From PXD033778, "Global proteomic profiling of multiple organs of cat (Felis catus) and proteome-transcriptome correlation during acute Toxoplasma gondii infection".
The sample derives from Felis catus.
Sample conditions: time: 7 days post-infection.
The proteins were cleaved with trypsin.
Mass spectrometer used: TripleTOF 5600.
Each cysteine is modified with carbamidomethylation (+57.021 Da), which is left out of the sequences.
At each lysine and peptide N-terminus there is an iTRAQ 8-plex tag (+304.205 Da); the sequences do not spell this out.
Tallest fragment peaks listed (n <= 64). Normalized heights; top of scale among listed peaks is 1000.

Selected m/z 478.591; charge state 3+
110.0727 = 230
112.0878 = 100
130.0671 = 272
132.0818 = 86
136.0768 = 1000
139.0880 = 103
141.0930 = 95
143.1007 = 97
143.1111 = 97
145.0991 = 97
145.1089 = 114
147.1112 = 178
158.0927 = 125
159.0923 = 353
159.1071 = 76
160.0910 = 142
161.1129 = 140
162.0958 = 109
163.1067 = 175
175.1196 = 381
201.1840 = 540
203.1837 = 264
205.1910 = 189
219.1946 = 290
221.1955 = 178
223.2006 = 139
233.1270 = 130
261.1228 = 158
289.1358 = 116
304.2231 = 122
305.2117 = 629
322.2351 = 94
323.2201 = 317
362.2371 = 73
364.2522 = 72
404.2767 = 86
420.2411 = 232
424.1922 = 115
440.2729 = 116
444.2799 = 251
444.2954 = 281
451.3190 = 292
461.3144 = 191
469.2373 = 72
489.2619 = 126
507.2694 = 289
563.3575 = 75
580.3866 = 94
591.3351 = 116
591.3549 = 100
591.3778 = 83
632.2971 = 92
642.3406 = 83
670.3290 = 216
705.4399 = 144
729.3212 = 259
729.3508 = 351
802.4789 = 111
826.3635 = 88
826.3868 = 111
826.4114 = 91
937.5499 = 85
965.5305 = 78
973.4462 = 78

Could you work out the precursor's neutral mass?
1432.751 Da, the result of (m/z minus 1.00728) times 3.

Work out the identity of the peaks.
y1 +R (175.1196), y4 +YYM (632.2971), y5 +P (729.3508), y6 +P (826.3868), y7 +F (973.4462), b1 +R (461.3144), b3 +FP (705.4399), b4 +P (802.4789), y1-NH3 (158.0927), y2-NH3 (289.1358), b2-NH3 (591.3549), a2 (580.3866), imm R-NH3 (112.0878), imm Y (136.0768), intact tag (305.2117)

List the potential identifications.
RFPPYYMR, 0.99